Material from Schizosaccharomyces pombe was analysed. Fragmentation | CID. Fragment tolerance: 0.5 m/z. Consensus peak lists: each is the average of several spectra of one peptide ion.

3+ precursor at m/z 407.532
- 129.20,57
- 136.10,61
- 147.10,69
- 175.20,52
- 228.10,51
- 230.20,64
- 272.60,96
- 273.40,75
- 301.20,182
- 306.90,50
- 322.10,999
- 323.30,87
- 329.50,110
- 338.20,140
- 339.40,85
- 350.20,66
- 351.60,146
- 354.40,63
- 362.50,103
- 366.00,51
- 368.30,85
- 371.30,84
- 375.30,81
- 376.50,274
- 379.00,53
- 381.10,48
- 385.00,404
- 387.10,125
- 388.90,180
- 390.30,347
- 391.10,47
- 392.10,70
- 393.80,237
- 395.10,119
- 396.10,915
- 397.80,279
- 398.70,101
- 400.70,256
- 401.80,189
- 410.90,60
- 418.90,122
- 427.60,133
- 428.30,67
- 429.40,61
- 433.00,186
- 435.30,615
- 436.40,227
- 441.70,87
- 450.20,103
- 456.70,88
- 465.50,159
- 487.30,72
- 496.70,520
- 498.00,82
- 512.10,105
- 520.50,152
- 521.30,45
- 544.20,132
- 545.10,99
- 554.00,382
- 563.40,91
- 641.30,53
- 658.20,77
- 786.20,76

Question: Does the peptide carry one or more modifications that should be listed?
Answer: No, none.

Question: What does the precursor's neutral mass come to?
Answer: In daltons, 1219.574, from (m/z − 1.00728) × 3.

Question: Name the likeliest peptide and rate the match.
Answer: YQHDNQLFR
Chance of being right: 99%
Lower-ranked matches: none

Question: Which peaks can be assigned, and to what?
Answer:
- 175.20: y1
- 322.10: y2
- 435.30: y3
- 563.40: y4
- 465.50: y7^2
- 544.20: b4
- 272.60: b4^2
- 658.20: b5
- 329.50: b5^2
- 786.20: b6
- 393.80: b6^2
- 450.20: b7^2
- 436.40: y3 isotope

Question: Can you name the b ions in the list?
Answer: b4, b5, b6 and b7.

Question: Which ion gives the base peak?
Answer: The signal at m/z 322.10 is annotated y2: the last 2 residues (FR), charge 1+.

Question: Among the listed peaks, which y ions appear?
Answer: y1, y2, y3, y4 and y7.

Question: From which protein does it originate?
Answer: Putative redox protein fmp46, mitochondrial (fmp46, Q9UTA2), residues 85 to 93.